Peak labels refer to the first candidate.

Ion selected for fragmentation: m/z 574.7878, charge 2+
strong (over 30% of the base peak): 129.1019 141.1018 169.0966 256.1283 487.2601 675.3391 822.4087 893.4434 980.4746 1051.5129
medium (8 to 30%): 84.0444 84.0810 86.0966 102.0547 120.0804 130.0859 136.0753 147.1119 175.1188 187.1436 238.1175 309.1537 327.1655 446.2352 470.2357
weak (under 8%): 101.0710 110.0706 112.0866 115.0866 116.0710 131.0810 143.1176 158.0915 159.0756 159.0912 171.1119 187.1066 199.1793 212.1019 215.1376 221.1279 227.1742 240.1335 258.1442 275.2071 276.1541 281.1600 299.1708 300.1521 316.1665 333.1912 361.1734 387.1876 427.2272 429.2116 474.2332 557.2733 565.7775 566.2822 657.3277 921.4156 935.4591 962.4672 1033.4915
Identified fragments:
175.1188  y1
487.2601  y5
675.3391  y7
822.4087  y8
893.4434  y9
980.4746  y10
1051.5129  y11
169.0966  b2
256.1283  b3
327.1655  b4
474.2332  b5
158.0915  y1-NH3
470.2357  y5-NH3
657.3277  y7-H2O
962.4672  y10-H2O
238.1175  b3-H2O
309.1537  b4-H2O
557.2733  b6-H2O
141.1018  a2
299.1708  a4
446.2352  a5
565.7775  parent-H2O(2+)
131.0810  internal AS-CO
159.0756  internal AS
112.0866  Imm-R-NH3
120.0804  Imm-F
566.2822  parent-H2O(2+) isotope
Call: PASAFTSPAGSR
Estimated confidence: very high
Modified residues: none | Molecular formula: C49H77N15O17 | Precursor error: -1.0 ppm | Explained intensity: 73% | Backbone bonds with an ion: 7 of 11 | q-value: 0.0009 | From protein: Glycogen [starch] synthase (MEDL_19582, A0A8S3RBC4) | Location: 607-618 | Organism: Mytilus edulis | Stretches of unproven order: T6-S7, P8-S11

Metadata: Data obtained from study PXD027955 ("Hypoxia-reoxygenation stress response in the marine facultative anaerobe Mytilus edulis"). Source species: Mytilus edulis. Recorded for this sample: material: digestive gland mitochondria; extract: phosphoprotein enrichment; treatment: hypoxia-reoxygenation (10 min anoxia, 15 min reoxygenation). Proteins were subjected to digestion with trypsin. Instrument | Q Exactive.